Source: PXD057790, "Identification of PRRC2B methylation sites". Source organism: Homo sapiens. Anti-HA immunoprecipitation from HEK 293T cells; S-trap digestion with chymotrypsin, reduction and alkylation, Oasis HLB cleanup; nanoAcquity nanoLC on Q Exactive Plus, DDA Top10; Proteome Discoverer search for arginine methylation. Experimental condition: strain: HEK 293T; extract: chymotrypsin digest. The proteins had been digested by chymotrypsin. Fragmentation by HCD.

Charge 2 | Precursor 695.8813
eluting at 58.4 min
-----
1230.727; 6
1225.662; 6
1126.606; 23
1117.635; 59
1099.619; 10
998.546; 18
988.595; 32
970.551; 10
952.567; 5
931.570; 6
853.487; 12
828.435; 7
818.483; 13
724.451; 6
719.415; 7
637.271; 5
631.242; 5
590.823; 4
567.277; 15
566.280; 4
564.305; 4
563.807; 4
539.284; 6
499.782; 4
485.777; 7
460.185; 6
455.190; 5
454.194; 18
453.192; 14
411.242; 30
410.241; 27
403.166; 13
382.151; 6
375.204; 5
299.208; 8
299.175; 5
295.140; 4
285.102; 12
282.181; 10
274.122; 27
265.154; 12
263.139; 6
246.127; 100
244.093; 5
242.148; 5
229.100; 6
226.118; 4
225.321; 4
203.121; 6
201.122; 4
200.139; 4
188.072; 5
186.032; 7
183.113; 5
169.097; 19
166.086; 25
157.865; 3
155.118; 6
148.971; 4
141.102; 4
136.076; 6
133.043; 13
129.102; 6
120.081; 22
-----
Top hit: C[Carbamidomethyl]LEGLVRGLQVF
Match confidence: 0.99
Close rivals: nothing close
PTMs: carbamidomethylation on C1
Formula: C62H103N17O17S
Precursor mass error: +3.0 ppm
Explained intensity: 58%
From protein: Phenylalanine--tRNA ligase beta subunit (FARSB, Q9NSD9)
Location: 76-87
Order not shown by the fragments: G8-L9
Peak labels:
- a2, 246.13
- y10, 1117.64
- y9, 988.60
- b2, 274.12
- y1, 166.09
- b10, 1126.61
- imm(F), 120.08
- b9, 998.55
- b3, 403.17
- y7, 818.48
- a1, 133.04
- y2, 265.15
- y10-H2O, 1099.62
- a9, 970.55
- b7, 828.44
- y6, 719.42
- b4, 460.19
- y8, 931.57
- y11, 1230.73
- b11, 1225.66
- internal LQ, 242.15
- y3-H2O, 375.20
- b10²⁺+i, 564.31
- b10²⁺, 563.81
- b9²⁺, 499.78